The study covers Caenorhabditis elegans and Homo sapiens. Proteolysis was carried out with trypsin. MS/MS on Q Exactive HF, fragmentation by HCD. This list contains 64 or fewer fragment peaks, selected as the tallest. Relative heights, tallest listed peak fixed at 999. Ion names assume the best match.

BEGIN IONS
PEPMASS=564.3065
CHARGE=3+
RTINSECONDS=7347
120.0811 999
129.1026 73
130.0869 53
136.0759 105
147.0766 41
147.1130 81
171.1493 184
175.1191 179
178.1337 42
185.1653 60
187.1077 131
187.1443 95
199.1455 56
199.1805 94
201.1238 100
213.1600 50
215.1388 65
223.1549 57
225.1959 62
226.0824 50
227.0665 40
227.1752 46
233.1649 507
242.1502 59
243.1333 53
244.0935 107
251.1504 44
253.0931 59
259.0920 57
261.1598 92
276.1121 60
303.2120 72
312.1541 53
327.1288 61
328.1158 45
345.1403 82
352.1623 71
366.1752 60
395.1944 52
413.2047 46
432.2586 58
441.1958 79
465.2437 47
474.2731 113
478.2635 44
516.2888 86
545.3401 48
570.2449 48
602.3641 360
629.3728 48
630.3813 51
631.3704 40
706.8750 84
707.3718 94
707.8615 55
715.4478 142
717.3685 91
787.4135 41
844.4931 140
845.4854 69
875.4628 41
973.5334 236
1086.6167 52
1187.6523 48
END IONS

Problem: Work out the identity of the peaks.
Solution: {"147.1130": "y1 +K", "303.2120": "y2 +R", "432.2586": "y3 +E", "545.3401": "y4 +L", "602.3641": "y5 +G", "715.4478": "y6 +I", "844.4931": "y7 +E", "973.5334": "y8 +E", "1086.6167": "y9 +I", "1187.6523": "y10 +T", "261.1598": "b2 +FL", "129.1026": "y1-H2O", "130.0869": "y1-NH3", "478.2635": "y8-H2O++", "706.8750": "y12-H2O++", "707.3718": "y12-NH3++", "233.1649": "a2", "187.1443": "int(TI-CO)", "215.1388": "int(TI)", "242.1502": "int(LQ)", "243.1333": "int(IE)", "244.0935": "int(QD)", "259.0920": "int(EE)", "327.1288": "int(QDT-H2O)", "345.1403": "int(QDT)", "120.0811": "F immonium"}

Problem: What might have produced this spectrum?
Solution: FLQDTIEEIGLERK
Match probability: 0.99

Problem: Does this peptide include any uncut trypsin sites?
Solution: Missed cleavages: 1; C-terminal to R13.

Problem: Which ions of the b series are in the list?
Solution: b2.

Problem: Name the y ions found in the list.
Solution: y1, y2, y3, y4, y5, y6, y7, y8, y9 and y10.

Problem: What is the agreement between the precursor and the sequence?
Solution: We calculate m/z 564.3052, so the error is +2.3 ppm.